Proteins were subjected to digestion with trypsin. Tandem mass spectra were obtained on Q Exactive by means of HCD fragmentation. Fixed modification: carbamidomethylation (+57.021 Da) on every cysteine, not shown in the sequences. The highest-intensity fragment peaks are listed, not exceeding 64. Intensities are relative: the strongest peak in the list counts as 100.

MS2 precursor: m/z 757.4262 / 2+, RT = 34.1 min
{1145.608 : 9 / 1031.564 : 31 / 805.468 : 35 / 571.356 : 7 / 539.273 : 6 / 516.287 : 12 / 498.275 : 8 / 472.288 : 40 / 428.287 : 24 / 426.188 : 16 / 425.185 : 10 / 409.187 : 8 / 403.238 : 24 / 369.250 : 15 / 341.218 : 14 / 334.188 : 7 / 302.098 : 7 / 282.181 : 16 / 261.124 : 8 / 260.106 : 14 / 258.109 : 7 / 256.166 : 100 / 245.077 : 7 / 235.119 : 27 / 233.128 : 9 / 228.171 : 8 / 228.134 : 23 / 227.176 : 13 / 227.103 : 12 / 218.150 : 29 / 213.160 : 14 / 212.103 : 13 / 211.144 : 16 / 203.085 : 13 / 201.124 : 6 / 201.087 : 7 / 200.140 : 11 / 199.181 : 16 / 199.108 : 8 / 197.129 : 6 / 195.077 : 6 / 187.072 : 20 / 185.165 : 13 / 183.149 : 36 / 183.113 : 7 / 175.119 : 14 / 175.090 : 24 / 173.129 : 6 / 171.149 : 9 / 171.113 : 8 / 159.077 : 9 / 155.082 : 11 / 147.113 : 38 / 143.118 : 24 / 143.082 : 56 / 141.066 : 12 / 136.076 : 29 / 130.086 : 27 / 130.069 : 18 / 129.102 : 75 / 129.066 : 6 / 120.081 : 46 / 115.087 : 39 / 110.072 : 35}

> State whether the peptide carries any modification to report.
Yes, namely carbamylation on the N-terminus.

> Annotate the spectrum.
ion	m/z
y_1 +R	175.119
y_4 +PLS	472.288
y_5 +V	571.356
y_7 +PH	805.468
y_7^2+	403.238
y_9 +PE	1031.564
y_9^2+	516.287
y_10 +N	1145.608
b_1 +(+43.01)-V	143.082
b_2 +I	256.166
b_3 +L	369.250
a_1	115.087
a_2	228.171
int. PHV	334.188
int. ILN	341.218
H immonium	110.072

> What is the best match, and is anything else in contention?
- (+43.01)-VILNPEPHVPLSR 85%

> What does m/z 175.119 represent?
m/z 175.119 is identified as y_1, representing the last residue (R), charge 1+.

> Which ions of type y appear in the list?
y1, y4, y5, y7, y9 and y10.